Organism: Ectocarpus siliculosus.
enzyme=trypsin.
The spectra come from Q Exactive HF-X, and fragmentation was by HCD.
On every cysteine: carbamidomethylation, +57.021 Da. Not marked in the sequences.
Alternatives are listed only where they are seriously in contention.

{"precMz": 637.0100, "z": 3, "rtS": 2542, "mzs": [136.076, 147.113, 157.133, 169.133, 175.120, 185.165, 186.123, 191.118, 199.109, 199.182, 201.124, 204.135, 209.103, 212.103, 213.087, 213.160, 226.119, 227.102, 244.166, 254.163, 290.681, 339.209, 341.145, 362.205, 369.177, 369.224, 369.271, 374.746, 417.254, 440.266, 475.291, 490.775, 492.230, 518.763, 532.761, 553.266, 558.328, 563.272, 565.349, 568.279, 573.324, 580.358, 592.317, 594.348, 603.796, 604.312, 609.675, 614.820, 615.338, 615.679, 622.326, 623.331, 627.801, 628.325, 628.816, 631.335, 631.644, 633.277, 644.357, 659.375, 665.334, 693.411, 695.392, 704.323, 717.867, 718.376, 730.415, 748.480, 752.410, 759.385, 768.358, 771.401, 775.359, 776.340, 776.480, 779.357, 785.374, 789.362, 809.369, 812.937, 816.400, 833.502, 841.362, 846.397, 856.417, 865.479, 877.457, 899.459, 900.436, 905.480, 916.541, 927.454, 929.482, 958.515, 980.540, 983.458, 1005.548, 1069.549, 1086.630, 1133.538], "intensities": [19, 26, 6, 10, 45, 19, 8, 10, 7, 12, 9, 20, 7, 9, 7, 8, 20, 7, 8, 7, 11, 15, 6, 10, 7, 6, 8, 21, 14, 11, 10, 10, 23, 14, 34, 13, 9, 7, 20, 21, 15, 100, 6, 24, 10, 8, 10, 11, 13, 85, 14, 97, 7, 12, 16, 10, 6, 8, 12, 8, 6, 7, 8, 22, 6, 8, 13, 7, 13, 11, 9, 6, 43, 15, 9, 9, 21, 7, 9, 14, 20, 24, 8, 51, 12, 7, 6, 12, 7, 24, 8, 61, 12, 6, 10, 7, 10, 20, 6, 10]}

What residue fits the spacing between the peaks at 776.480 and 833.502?
The residue matching the gap of 57.022 is glycine (G), residue mass 57.021.

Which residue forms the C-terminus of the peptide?
Lysine, symbol K.

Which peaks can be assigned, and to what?
147.113 y1, 204.135 y2, 362.205 y4, 475.291 y5, 622.326 y6, 759.385 y7, 816.400 y8, 929.482 y9, 1133.538 y11, 665.334 y13^2, 213.160 b2, 580.358 b5, 290.681 b5^2, 339.209 b6^2, 776.480 b7, 833.502 b8, 417.254 b8^2, 980.540 b9, 490.775 b9^2, 644.357 b12^2, 717.867 b13^2, 186.123 y2-H2O, 558.328 y6-CH4SO, 604.312 y6-H2O, 752.410 y8-CH4SO, 1069.549 y11-CH4SO, 916.541 b9-CH4SO, 185.165 a2, 748.480 a7, 615.679 prec-CH4SO^3, 631.335 prec-NH3^3

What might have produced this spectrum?
  IVRPNPVGM[+15.9949]LGHM[+15.9949]LGTGK (prob. 99%)

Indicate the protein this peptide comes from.
Uncharacterized protein (Esi_0143_0009, D7FKB3), residues 152 to 169.

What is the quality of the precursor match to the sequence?
The m/z calculates to 637.0097, so the error is +0.4 ppm.

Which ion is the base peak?
m/z 580.358 represents b5, namely the first 5 residues (IVRPN), charge 1+.

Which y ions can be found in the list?
y1, y2, y4, y5, y6, y7, y8, y9, y11 and y13.